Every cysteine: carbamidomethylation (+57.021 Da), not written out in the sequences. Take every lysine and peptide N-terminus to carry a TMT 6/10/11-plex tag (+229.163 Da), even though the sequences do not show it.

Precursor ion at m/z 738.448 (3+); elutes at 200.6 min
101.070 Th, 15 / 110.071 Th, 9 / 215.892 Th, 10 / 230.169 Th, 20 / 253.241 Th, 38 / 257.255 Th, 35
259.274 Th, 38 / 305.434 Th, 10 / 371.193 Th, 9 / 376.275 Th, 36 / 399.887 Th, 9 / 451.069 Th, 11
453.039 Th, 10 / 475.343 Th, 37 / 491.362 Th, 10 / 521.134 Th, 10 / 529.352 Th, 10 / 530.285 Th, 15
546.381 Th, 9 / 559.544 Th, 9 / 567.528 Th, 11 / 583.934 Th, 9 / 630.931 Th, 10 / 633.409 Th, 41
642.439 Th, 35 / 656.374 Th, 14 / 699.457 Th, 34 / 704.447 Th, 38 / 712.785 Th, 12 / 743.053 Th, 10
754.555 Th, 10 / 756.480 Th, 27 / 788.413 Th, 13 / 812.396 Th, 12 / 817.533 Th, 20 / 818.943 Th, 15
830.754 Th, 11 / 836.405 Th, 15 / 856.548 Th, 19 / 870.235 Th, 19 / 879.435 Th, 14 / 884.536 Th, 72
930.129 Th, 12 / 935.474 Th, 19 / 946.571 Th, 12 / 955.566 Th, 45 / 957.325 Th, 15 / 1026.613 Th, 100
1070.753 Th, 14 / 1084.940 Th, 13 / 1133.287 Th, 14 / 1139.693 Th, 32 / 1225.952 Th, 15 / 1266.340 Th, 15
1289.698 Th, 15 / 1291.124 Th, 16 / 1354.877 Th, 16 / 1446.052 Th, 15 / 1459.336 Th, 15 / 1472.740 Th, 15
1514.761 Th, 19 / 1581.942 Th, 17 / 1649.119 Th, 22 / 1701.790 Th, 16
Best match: LVSLGGQAAIQELASAVK
Confidence: confident, 99%
Formula: C93[13C]8H175N23[15N]2O29; Calculated monoisotopic mass: 2212.3197 Da; Matched intensity: 46%; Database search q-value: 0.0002; Protein match: Leucine zipper transcription factor-like protein 1 (MGAL_10B078269, A0A8B6EUH6); Taxon: Mytilus galloprovincialis; Neutral mass: 2212.322 Da
Interpreted peaks: 101.070 is Q immonium; 230.169 is whole tag; 371.193 is internal-IQE; 376.275 is y1; 475.343 is y2; 529.352 is b3; 546.381 is y3; 633.409 is y4; 642.439 is b4; 699.457 is b5; 704.447 is y5; 756.480 is b6; 817.533 is y6; 884.536 is b7; 946.571 is y7; 955.566 is b8; 1026.613 is b9; 1139.693 is b10

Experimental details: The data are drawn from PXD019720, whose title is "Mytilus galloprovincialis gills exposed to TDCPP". Species: Mytilus galloprovincialis. Experimental condition: run type: fraction series; material: gills; mixed conditions: control, solvent control (acetone) and TDCPP 10 µg/L at 7 and 28 days; extract: high pH reversed-phase peptide fraction; fraction: fraction 7. Protein cleavage by trypsin. MS used: LTQ Orbitrap Elite.